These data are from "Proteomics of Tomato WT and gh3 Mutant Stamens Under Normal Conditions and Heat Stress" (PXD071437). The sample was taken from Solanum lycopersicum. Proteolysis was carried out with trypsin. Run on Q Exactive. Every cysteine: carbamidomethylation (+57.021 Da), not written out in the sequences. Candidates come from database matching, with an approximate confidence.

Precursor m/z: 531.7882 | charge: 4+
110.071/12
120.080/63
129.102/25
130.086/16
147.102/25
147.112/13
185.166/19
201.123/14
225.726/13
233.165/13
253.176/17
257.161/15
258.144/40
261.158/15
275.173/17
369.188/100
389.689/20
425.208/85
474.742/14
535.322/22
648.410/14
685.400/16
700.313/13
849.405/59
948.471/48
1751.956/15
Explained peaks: 147.112 y1 +K; 275.173 y2 +Q; 535.322 y4 +FL; 648.410 y5 +L; 389.689 b7(2+); 849.405 b8 +A; 425.208 b8(2+); 948.471 b9 +V; 474.742 b9(2+); 129.102 y1-H2O; 130.086 y1-NH3; 257.161 y2-H2O; 258.144 y2-NH3; 1751.956 y16-NH3; 110.071 imm(H); 120.080 imm(F)
Suggested sequence: M[+15.9949]HAHLTAAVVSNDILFLQK
Est. probability: 90%
Elemental formula: C95H154N26O27S
Calculated monoisotopic mass: 2123.1197 Da
Precursor error: +1.9 ppm
Share of listed intensity explained: 66%
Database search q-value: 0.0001
Source protein: Aldehyde dehydrogenase domain-containing protein (ADH12A1, A0A3Q7H0W4)
Residues: 466-484
Observed mass: 2123.124 Da
Order not fixed by the main ion series: M1-A7, V10-I14, F16-L17